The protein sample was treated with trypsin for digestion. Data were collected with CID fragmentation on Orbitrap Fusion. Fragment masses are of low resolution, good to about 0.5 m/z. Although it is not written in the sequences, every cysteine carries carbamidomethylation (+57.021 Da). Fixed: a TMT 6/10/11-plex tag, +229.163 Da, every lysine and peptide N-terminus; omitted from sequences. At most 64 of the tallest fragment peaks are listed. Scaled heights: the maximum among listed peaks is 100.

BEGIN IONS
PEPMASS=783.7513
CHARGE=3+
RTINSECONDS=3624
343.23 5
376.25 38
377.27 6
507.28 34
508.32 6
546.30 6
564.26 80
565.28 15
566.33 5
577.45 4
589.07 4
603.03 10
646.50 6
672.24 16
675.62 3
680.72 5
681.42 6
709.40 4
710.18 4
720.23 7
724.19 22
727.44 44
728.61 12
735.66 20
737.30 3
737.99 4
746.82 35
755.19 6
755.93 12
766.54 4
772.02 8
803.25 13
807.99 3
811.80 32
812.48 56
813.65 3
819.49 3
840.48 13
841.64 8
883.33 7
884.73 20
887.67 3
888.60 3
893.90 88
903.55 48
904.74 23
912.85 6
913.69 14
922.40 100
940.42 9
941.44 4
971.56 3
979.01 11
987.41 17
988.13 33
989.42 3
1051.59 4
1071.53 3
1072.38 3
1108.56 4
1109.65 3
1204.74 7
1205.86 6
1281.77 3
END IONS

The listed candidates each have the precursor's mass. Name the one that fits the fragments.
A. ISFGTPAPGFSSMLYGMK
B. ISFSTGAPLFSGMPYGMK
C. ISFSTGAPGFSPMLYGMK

Result: A, ISFGTPAPGFSSMLYGMK.

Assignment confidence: high, 99%
Fragment matches:
* 922.40 = b(16)^2
* 893.90 = b(15)^2
* 564.26 = y(3)
* 903.55 = b(7)
* 727.44 = y(4)
* 376.25 = y(1)
* 507.28 = y(2)
* 811.80 = b(14)^2
* 904.74 = b(7) M+1
* 724.19 = y(11)^2
* 884.73 = b(15)-H2O^2
* 987.41 = b(17)^2
* 565.28 = y(3) M+1
* 840.48 = y(5)
* 728.61 = y(4) M+1
* 603.03 = b(10)^2
* 841.64 = y(5) M+1
* 1204.74 = b(10)
* 646.50 = b(11)^2
* 508.32 = y(2) M+1
* 377.27 = y(1) M+1
* 546.30 = y(3)-H2O
* 1205.86 = b(10) M+1
* 343.23 = b(1)
* 709.40 = y(4)-H2O
* 577.45 = b(3)
* 807.99 = y(13)^2
* 971.56 = y(6)